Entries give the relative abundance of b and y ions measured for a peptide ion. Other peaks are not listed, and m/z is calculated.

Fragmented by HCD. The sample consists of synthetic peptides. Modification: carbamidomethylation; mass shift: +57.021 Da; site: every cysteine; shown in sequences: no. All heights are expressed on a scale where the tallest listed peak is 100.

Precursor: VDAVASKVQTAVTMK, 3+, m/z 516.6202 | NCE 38
{147.113, 44} (y1)
{215.103, 100} (b2)
{278.153, 26} (y2)
{286.140, 54} (b3)
{379.201, 40} (y3)
{478.269, 14} (y4)
{503.292, 12} (y9(2+))
{546.808, 9} (y10(2+))
{549.307, 12} (y5)
{582.326, 15} (y11(2+))
{631.860, 4} (y12(2+))
{650.354, 25} (y6)
{671.372, 5} (b7)
{724.893, 2} (y14(2+))
{778.413, 32} (y7)
{877.481, 40} (y8)
{1005.576, 8} (y9)
{1092.608, 8} (y10)
{1163.645, 9} (y11)

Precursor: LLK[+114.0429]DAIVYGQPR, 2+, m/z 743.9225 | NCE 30
{175.119, 6} (y1)
{227.175, 7} (b2)
{272.172, 19} (y2)
{400.230, 4} (y3)
{457.252, 27} (y4)
{469.313, 34} (b3)
{584.340, 7} (b4)
{620.315, 58} (y5)
{630.838, 34} (y10(2+))
{655.377, 10} (b5)
{687.380, 13} (y11(2+))
{719.383, 80} (y6)
{768.461, 10} (b6)
{832.468, 44} (y7)
{867.530, 7} (b7)
{903.505, 48} (y8)
{1018.532, 100} (y9)
{1030.593, 3} (b8)
{1260.670, 25} (y10)

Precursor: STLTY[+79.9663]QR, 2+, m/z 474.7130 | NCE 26
{175.119, 3} (y1)
{189.087, 29} (b2)
{302.171, 2} (b3)
{303.178, 7} (y2)
{324.131, 4} (y4(2+))
{380.673, 53} (y5(2+))
{403.219, 3} (b4)
{431.197, 4} (y6(2+))
{546.207, 31} (y3)
{647.255, 100} (y4)
{760.339, 76} (y5)
{861.387, 1} (y6)

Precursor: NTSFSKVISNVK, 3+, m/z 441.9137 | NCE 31
{147.113, 20} (y1)
{246.181, 13} (y2)
{280.674, 2} (y5(2+))
{333.166, 2} (b6(2+))
{360.224, 10} (y3)
{437.771, 5} (y8(2+))
{447.256, 88} (y4)
{511.306, 9} (y9(2+))
{554.822, 6} (y10(2+))
{560.340, 100} (y5)
{605.346, 4} (y11(2+))
{659.409, 57} (y6)
{665.325, 7} (b6)
{764.394, 9} (b7)
{787.504, 2} (y7)
{874.536, 3} (y8)

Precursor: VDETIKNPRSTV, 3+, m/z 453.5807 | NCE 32
{118.086, 13} (y1)
{215.103, 19} (b2)
{280.164, 4} (y5(2+))
{401.233, 23} (y7(2+))
{457.775, 9} (y8(2+))
{508.298, 21} (y9(2+))
{559.320, 94} (y5)
{572.820, 21} (y10(2+))
{621.328, 16} (b11(2+))
{630.333, 79} (y11(2+))
{673.363, 100} (y6)
{801.458, 94} (y7)
{914.542, 27} (y8)
{1015.589, 11} (y9)

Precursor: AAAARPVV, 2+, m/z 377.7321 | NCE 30
{118.086, 6} (y1)
{143.081, 32} (b2)
{214.119, 4} (b3)
{306.695, 2} (y6(2+))
{314.207, 3} (y3)
{342.214, 2} (y7(2+))
{441.257, 3} (b5)
{470.309, 7} (y4)
{541.346, 29} (y5)
{612.383, 100} (y6)
{637.378, 4} (b7)
{683.420, 15} (y7)

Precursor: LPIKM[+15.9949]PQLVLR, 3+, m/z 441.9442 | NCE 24
{211.144, 11} (b2)
{363.237, 3} (y6(2+))
{387.271, 8} (y3)
{412.739, 6} (b7(2+))
{500.355, 14} (y4)
{500.802, 42} (y8(2+))
{557.344, 53} (y9(2+))
{605.871, 100} (y10(2+))
{725.467, 17} (y6)
{872.502, 8} (y7)

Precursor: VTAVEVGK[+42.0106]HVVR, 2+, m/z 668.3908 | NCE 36
{175.119, 15} (y1)
{201.123, 23} (b2)
{272.160, 21} (b3)
{274.187, 10} (y2)
{369.224, 5} (y6(2+))
{371.229, 6} (b4)
{373.256, 9} (y3)
{418.759, 10} (y7(2+))
{482.267, 5} (b9(2+))
{483.280, 5} (y8(2+))
{500.271, 6} (b5)
{510.315, 20} (y4)
{532.814, 8} (y9(2+))
{568.333, 4} (y10(2+))
{618.857, 3} (y11(2+))
{680.420, 11} (y5)
{737.442, 88} (y6)
{836.510, 67} (y7)
{963.526, 3} (b9)
{965.553, 100} (y8)
{1064.621, 32} (y9)
{1135.658, 37} (y10)
{1236.706, 6} (y11)

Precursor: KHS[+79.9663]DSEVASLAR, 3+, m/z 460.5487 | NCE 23
{175.119, 3} (y1)
{180.124, 1} (y3(2+))
{223.640, 4} (y4(2+))
{246.156, 11} (y2)
{259.158, 9} (y5(2+))
{266.161, 1} (b2)
{274.597, 1} (b4(2+))
{308.692, 7} (y6(2+))
{318.113, 5} (b5(2+))
{359.240, 17} (y3)
{382.634, 30} (b6(2+))
{432.168, 53} (b7(2+))
{433.160, 2} (b3)
{446.272, 78} (y4)
{467.687, 26} (b8(2+))
{511.203, 5} (b9(2+))
{517.309, 100} (y5)
{548.186, 3} (b4)
{616.378, 24} (y6)
{635.219, 2} (b5)
{745.420, 3} (y7)
{764.261, 38} (b6)
{863.329, 13} (b7)
{934.367, 4} (b8)

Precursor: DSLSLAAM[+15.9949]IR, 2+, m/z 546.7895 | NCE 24
{175.119, 5} (y1)
{203.066, 13} (b2)
{288.203, 5} (y2)
{316.150, 16} (b3)
{345.702, 4} (y6(2+))
{389.218, 2} (y7(2+))
{403.182, 21} (b4)
{435.238, 10} (y3)
{445.760, 10} (y8(2+))
{506.276, 52} (y4)
{516.266, 5} (b5)
{577.313, 100} (y5)
{587.304, 6} (b6)
{658.341, 2} (b7)
{690.397, 51} (y6)
{777.429, 89} (y7)
{890.513, 7} (y8)

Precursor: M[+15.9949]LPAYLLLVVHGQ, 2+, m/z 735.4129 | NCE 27
{147.076, 22} (y1)
{261.127, 43} (b2)
{341.157, 12} (y3)
{358.180, 5} (b3)
{429.217, 7} (b4)
{440.225, 13} (y4)
{539.294, 16} (y5)
{592.280, 6} (b5)
{605.353, 70} (y11(2+))
{652.378, 20} (y6)
{705.364, 5} (b6)
{765.462, 25} (y7)
{818.448, 4} (b7)
{878.546, 20} (y8)
{931.532, 4} (b8)
{1041.609, 18} (y9)
{1112.646, 5} (y10)
{1209.699, 100} (y11)
{1323.749, 3} (b12)

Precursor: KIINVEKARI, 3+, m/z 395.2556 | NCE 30
{132.102, 13} (y1)
{242.186, 2} (b2)
{244.171, 6} (y4(2+))
{288.203, 10} (y2)
{355.270, 7} (b3)
{358.227, 16} (y6(2+))
{359.240, 55} (y3)
{415.248, 60} (y7(2+))
{469.313, 12} (b4)
{471.790, 99} (y8(2+))
{487.335, 100} (y4)
{528.332, 67} (y9(2+))
{568.382, 11} (b5)
{616.378, 72} (y5)
{715.446, 32} (y6)
{829.489, 68} (y7)
{942.573, 4} (y8)

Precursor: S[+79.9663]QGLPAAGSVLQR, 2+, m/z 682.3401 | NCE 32
{175.119, 3} (y1)
{296.064, 10} (b2)
{303.178, 1} (y2)
{353.086, 21} (b3)
{416.262, 1} (y3)
{449.759, 12} (y9(2+))
{466.170, 1} (b4)
{506.301, 3} (y10(2+))
{515.330, 1} (y4)
{602.362, 2} (y5)
{659.383, 7} (y6)
{730.421, 7} (y7)
{801.458, 4} (y8)
{898.510, 100} (y9)
{1011.595, 6} (y10)
{1068.616, 6} (y11)